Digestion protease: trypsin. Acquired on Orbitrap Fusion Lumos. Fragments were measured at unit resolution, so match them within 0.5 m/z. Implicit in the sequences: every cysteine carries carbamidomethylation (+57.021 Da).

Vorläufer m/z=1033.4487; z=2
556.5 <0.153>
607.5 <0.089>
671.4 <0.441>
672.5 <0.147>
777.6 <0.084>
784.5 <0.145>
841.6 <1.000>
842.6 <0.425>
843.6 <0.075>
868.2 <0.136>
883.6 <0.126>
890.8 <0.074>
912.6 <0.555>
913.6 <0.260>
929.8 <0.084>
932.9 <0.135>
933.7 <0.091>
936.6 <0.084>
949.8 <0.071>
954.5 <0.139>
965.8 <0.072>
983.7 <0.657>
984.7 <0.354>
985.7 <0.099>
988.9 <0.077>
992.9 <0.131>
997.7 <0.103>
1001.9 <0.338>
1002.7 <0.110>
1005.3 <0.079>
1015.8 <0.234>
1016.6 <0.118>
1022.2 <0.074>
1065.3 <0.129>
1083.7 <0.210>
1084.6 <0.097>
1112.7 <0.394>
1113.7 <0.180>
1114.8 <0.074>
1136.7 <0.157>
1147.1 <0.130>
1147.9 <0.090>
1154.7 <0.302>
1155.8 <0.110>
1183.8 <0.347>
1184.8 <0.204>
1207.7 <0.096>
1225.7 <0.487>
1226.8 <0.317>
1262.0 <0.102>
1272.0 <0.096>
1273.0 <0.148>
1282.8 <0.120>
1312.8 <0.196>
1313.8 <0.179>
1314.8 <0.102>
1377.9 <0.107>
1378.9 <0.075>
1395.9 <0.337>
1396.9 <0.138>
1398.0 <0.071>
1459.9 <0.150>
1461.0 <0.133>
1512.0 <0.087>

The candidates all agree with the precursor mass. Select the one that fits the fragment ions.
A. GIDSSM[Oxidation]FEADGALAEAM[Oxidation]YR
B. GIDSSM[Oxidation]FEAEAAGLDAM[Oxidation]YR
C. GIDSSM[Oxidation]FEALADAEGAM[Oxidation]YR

Answer: B (GIDSSM[Oxidation]FEAEAAGLDAM[Oxidation]YR).

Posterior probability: 99%
Peak identities:
556.5: y4
671.4: y5 +D
784.5: y6 +L
841.6: y7 +G
912.6: y8 +A
983.7: y9 +A
1112.7: y10 +E
1183.8: y11 +A
1312.8: y12 +E
1459.9: y13 +F
1005.3: y18++
607.5: b6
883.6: b8 +FE
954.5: b9 +A
1083.7: b10 +E
1154.7: b11 +A
1225.7: b12 +A
1282.8: b13 +G
1395.9: b14 +L
965.8: y9-H2O
936.6: b9-H2O
1136.7: b11-H2O
1207.7: b12-H2O
1377.9: b14-H2O
672.5: y5 M+1
842.6: y7 M+1
913.6: y8 M+1
984.7: y9 M+1
1084.6: b10 M+1
1113.7: y10 M+1
1155.8: b11 M+1
1184.8: y11 M+1
1226.8: b12 M+1
1313.8: y12 M+1
1378.9: b14-H2O M+1
1396.9: b14 M+1
1461.0: y13 M+1